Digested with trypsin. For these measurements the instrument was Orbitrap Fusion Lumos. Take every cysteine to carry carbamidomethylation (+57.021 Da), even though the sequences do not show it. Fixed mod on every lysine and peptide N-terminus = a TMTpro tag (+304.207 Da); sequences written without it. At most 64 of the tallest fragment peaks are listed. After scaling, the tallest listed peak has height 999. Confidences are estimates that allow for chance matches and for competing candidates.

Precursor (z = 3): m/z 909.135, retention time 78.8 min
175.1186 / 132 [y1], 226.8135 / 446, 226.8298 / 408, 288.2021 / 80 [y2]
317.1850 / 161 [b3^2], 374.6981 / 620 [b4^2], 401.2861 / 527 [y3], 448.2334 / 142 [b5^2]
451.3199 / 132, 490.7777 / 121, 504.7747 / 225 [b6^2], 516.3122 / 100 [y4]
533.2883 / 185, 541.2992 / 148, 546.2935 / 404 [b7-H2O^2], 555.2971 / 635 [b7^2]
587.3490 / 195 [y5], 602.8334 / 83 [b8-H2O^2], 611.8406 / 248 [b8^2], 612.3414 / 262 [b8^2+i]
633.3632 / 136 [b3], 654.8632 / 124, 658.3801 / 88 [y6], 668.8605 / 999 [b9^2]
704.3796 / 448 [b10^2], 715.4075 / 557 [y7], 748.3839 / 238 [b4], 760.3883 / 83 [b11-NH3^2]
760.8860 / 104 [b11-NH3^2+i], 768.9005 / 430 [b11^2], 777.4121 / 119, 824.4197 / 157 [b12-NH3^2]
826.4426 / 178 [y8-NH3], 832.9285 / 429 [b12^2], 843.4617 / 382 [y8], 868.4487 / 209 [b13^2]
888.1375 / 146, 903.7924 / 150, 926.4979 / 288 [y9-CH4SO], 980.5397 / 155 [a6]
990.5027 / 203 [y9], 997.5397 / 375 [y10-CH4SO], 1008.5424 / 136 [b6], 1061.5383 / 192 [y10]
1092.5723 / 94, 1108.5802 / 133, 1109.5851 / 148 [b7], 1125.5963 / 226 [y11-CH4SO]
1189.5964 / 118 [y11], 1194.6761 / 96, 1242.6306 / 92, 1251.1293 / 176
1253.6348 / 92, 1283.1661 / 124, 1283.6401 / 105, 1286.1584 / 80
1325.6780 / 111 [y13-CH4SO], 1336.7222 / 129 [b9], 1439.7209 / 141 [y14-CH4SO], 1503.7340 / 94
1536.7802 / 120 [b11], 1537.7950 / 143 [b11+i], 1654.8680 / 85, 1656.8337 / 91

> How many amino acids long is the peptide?
Length: 22 residues.

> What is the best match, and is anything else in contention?
1. RGDDFITLNAEQAM[Oxidation]QGAADILR	0.99